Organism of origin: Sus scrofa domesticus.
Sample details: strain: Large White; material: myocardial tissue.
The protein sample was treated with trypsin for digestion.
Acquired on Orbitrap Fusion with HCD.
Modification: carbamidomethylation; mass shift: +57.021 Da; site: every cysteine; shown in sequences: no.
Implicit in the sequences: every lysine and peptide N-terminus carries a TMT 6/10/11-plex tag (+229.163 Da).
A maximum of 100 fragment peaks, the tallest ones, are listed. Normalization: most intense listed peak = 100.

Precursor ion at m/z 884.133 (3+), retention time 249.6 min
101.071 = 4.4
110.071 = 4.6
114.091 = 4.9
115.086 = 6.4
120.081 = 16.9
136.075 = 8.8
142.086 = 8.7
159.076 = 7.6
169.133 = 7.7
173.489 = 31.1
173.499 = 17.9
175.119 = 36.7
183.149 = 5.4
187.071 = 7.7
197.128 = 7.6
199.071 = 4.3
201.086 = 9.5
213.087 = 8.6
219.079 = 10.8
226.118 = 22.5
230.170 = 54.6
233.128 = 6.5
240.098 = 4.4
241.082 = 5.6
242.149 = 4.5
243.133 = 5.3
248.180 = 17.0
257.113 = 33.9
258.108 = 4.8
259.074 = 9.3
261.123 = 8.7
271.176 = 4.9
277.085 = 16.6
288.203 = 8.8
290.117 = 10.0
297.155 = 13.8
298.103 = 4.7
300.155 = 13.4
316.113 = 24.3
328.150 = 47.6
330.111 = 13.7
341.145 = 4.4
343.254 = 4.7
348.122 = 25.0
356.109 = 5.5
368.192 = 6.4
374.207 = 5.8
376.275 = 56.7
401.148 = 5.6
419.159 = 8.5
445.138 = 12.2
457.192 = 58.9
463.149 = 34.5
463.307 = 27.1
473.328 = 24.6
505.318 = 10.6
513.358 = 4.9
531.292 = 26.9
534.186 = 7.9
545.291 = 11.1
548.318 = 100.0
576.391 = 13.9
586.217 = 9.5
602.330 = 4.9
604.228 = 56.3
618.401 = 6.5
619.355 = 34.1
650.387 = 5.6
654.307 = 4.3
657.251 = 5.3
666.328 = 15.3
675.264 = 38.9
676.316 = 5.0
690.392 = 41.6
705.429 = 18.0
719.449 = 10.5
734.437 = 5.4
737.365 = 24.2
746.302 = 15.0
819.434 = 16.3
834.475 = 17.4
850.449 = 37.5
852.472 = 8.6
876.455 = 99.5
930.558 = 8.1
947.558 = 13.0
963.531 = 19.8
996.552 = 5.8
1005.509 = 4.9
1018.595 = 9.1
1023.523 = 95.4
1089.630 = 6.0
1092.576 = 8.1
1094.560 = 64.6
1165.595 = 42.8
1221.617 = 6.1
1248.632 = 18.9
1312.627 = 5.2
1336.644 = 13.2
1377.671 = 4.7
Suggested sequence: SFSDALIEEDPQAALEELSK (almost certain, 99%)
Cleavages seen: 15 of 19
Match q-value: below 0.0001
Measured neutral mass: 2649.377 Da
Annotated peaks: 101.071 -> imm Q; 120.081 -> imm F; 230.170 -> tag ion; 376.275 -> y1; 463.307 -> y2; 576.391 -> y3; 666.328 -> b4; 705.429 -> y4; 737.365 -> b5; 834.475 -> y5; 850.449 -> b6; 947.558 -> y6; 963.531 -> b7; 1018.595 -> y7; 1089.630 -> y8; 1092.576 -> b8; 1221.617 -> b9; 1336.644 -> b10